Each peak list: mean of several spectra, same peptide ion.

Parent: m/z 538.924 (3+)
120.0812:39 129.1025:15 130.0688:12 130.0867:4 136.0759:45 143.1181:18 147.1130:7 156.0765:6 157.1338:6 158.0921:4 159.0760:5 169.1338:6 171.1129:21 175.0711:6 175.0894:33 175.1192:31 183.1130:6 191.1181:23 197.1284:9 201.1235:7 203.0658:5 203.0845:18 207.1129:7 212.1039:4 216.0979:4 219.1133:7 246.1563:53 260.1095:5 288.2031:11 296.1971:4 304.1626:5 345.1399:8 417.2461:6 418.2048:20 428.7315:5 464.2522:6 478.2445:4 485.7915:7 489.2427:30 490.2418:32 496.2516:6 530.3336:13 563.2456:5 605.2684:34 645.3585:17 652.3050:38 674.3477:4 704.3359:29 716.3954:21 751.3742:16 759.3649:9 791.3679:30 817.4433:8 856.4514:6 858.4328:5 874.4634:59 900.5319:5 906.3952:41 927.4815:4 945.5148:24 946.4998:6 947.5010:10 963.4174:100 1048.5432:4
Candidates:
1) AFNEM[Carbamidomethyl]TLVYAGDAR	0.70
2) [Carbamidomethyl]-AFNEMTLVYAGDAR	0.20
3) AFNE[Carbamidomethyl]MTLVYAGDAR	0.10
Annotation under the best match:
- 246.1563: y2
- 136.0759: imm Y
- 120.0812: imm F
- 652.3050: y6
- 175.1192: y1
- 489.2427: y5
- 191.1181: a2
- 418.2048: y4
- 751.3742: y7
- 947.5010: y9-H2O
- 219.1133: b2
- 158.0921: y1-NH3

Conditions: The biological source of the sample is Escherichia coli. The fragments were produced by HCD.